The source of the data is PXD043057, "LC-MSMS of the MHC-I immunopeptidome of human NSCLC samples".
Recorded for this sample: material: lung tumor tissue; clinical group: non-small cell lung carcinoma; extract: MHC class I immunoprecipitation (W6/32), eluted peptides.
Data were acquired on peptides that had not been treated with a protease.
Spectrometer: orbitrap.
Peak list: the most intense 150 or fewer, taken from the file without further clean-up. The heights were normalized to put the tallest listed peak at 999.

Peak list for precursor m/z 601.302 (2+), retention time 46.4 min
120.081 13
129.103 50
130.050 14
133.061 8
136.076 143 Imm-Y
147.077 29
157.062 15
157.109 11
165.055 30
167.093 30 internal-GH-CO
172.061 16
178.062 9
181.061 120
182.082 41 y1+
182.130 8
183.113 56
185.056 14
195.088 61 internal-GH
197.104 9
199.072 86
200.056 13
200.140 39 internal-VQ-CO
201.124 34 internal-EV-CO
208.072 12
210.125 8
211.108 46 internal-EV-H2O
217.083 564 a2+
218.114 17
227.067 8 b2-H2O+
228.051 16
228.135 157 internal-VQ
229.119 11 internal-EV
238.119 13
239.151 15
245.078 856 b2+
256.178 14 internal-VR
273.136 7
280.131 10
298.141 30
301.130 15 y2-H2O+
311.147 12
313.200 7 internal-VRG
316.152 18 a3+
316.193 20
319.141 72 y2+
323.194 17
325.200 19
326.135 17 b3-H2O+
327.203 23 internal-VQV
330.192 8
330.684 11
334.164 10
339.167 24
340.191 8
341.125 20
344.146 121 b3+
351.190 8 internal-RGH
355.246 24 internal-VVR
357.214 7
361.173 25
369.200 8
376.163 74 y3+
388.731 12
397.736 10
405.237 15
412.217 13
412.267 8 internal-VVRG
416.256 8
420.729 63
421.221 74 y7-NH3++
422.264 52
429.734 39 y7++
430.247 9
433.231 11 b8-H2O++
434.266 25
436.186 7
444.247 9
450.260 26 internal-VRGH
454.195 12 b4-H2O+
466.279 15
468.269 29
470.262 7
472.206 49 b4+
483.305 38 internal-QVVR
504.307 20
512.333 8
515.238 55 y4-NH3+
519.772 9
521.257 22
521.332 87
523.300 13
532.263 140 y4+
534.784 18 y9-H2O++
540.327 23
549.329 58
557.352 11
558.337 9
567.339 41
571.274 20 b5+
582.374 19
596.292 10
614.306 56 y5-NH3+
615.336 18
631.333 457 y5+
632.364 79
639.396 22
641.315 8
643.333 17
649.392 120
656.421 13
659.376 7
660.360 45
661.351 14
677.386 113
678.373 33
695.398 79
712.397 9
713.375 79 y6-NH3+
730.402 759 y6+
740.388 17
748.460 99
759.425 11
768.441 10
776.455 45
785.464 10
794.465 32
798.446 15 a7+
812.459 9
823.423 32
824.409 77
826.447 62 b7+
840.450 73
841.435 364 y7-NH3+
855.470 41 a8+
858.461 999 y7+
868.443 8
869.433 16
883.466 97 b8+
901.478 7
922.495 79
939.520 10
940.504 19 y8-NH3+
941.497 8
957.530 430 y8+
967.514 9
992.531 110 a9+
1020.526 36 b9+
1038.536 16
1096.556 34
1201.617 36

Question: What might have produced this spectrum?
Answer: DEVQVVRGHY
How sure: 0.99
Competing matches: -

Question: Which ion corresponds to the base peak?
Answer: m/z 858.461 is assigned as y7+, that is, the last 7 residues (QVVRGHY), charge 1+.

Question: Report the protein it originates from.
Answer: Ribosomal protein uL24-like (RPL26L1, Q9UNX3), residues 53 to 62 (other genes whose proteins hold it: 1).